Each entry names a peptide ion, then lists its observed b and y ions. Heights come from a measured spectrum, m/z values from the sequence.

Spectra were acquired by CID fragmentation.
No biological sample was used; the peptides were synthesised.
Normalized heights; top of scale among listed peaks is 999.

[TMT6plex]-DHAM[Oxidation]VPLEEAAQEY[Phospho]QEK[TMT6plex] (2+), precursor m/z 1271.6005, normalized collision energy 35
376.2757 | 190 [y1]
482.2561 | 190 [b2]
505.3183 | 60 [y2]
553.2932 | 280 [b3]
569.7919 | 10 [b8++]
633.3769 | 90 [y3]
634.3131 | 30 [b9++]
638.2946 | 30 [y8++]
700.3286 | 400 [b4]
702.8159 | 40 [y9++]
769.3795 | 10 [b12++]
799.3970 | 809 [b5]
876.4066 | 240 [y4]
896.4498 | 70 [b6]
921.9398 | 10 [y13++]
955.4156 | 20 [b14++]
995.4575 | 10 [y14++]
1005.4492 | 90 [y5]
1009.5338 | 120 [b7]
1019.4449 | 50 [b15++]
1030.9761 | 40 [y15++]
1083.9663 | 50 [b16++]
1099.5055 | 609 [y16++]
1133.5077 | 40 [y6]
1138.5764 | 280 [b8]
1204.5448 | 609 [y7]
1275.5819 | 100 [y8]
1338.6561 | 110 [b10]
1404.6245 | 90 [y9]
1409.6932 | 120 [b11]
1533.6671 | 70 [y10]
1537.7518 | 90 [b12]
1646.7512 | 350 [y11]
1666.7944 | 120 [b13]
1743.8040 | 999 [y12]
1842.8724 | 130 [y13]
1909.8241 | 30 [b14]
1989.9078 | 40 [y14]

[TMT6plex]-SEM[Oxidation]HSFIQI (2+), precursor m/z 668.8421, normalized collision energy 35
260.1605 | 30 [y2]
365.6732 | 40 [b4++]
373.2445 | 20 [y3]
409.1892 | 50 [b5++]
446.2448 | 30 [b2]
482.7234 | 160 [b6++]
510.7446 | 40 [y8++]
520.3130 | 20 [y4]
539.2654 | 480 [b7++]
593.2802 | 20 [b3]
603.2947 | 999 [b8++]
607.3450 | 20 [y5]
730.3391 | 60 [b4]
744.4039 | 10 [y6]
817.3712 | 50 [b5]
891.4393 | 10 [y7]
964.4396 | 70 [b6]
1020.4819 | 20 [y8]
1077.5237 | 180 [b7]

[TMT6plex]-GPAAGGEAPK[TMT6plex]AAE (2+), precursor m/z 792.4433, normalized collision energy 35
287.1917 | 90 [b1]
384.2444 | 40 [b2]
455.2816 | 240 [b3]
472.7661 | 30 [y7++]
501.2769 | 20 [y8++]
526.3187 | 330 [b4]
565.3062 | 20 [y10++]
583.3401 | 160 [b5]
600.8247 | 20 [y11++]
640.3616 | 80 [b6]
647.8796 | 899 [b10++]
649.3511 | 240 [y12++]
683.3982 | 959 [b11++]
718.9167 | 999 [b12++]
744.4453 | 809 [y5]
769.4042 | 619 [b7]
815.4824 | 380 [y6]
840.4413 | 460 [b8]
937.4941 | 20 [b9]
944.5250 | 70 [y7]
1001.5465 | 120 [y8]
1058.5680 | 410 [y9]
1129.6051 | 160 [y10]
1200.6422 | 30 [y11]
1297.6949 | 170 [y12]

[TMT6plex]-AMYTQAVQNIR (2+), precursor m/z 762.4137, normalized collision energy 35
288.2030 | 20 [y2]
301.2073 | 519 [b1]
315.1901 | 10 [y5++]
402.2459 | 60 [y3]
414.7379 | 20 [y7++]
432.2478 | 659 [b2]
465.2618 | 20 [y8++]
530.3045 | 310 [y4]
595.3112 | 699 [b3]
612.3137 | 70 [y10++]
629.3729 | 430 [y5]
696.3588 | 370 [b4]
700.4100 | 450 [y6]
824.4174 | 490 [b5]
828.4686 | 370 [y7]
895.4545 | 999 [b6]
929.5163 | 919 [y8]
994.5229 | 859 [b7]
1092.5796 | 709 [y9]
1122.5815 | 410 [b8]
1223.6201 | 669 [y10]
1236.6244 | 330 [b9]
1349.7085 | 230 [b10]